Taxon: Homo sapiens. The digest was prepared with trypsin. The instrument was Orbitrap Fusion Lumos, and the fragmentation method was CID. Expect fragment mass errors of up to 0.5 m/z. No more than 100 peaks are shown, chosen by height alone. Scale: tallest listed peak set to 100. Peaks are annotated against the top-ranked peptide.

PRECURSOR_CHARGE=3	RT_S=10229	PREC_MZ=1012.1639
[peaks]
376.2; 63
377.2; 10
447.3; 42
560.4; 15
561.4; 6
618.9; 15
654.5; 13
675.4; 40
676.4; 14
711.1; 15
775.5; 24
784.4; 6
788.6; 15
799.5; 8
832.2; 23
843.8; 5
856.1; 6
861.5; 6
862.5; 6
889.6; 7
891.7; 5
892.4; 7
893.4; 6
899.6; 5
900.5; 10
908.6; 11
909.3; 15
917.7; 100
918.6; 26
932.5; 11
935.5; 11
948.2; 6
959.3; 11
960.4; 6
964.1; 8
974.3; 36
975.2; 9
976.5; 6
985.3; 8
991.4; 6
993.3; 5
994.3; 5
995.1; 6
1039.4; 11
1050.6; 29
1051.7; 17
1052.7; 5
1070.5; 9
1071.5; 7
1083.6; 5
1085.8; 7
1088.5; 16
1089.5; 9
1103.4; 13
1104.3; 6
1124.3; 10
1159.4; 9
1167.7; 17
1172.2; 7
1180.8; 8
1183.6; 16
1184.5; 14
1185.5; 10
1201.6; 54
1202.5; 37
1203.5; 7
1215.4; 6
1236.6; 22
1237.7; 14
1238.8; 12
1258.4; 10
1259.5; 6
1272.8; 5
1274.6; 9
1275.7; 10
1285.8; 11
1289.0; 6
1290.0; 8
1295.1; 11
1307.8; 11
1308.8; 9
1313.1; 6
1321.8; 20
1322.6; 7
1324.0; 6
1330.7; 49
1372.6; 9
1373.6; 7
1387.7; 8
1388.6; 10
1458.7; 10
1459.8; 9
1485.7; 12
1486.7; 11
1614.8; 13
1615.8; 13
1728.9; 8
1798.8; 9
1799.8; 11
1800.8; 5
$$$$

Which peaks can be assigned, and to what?
376.2 (y(1)); 377.2 (y(1) iso1); 447.3 (y(2)); 560.4 (y(3)); 561.4 (y(3) iso1); 618.9 (y(8)++); 654.5 (y(9)++); 675.4 (y(4)); 676.4 (y(4) iso1); 711.1 (y(10)++); 775.5 (y(11)++); 788.6 (y(5)); 832.2 (y(12)++); 908.6 (y(14)-H2O++); 917.7 (y(14)++); 935.5 (y(6)); 959.3 (b(8)); 960.4 (b(8) iso1); 974.3 (y(15)++); 1050.6 (y(7)); 1051.7 (y(7) iso1); 1070.5 (b(9)-H2O); 1088.5 (b(9)); 1089.5 (b(9) iso1); 1103.4 (y(17)++); 1124.3 (b(19)++); 1167.7 (y(18)++); 1180.8 (b(20)++); 1183.6 (b(10)-H2O); 1201.6 (b(10)); 1202.5 (b(10) iso1); 1236.6 (y(8)); 1237.7 (y(8) iso1); 1285.8 (b(22)-H2O++); 1307.8 (y(9)); 1308.8 (y(9) iso1); 1372.6 (b(12)); 1373.6 (b(12) iso1); 1485.7 (b(13)); 1486.7 (b(13) iso1); 1614.8 (b(14)); 1615.8 (b(14) iso1); 1798.8 (b(16)); 1799.8 (b(16) iso1)

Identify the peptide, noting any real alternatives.
- SLQENEEEEIGNLELAWDM(+15.99)LDLAK(+229.16), probability 0.99

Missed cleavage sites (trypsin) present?
Zero missed sites.

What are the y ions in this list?
y1, y2, y3, y4, y5, y6, y7, y8, y9, y10, y11, y12, y14, y15, y17 and y18.

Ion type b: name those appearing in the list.
b8, b9, b10, b12, b13, b14, b16, b19 and b20.

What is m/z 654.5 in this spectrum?
The peak at m/z 654.5 is assigned to y(9)++, which represents the last 9 residues (AWDMLDLAK), charge 2+.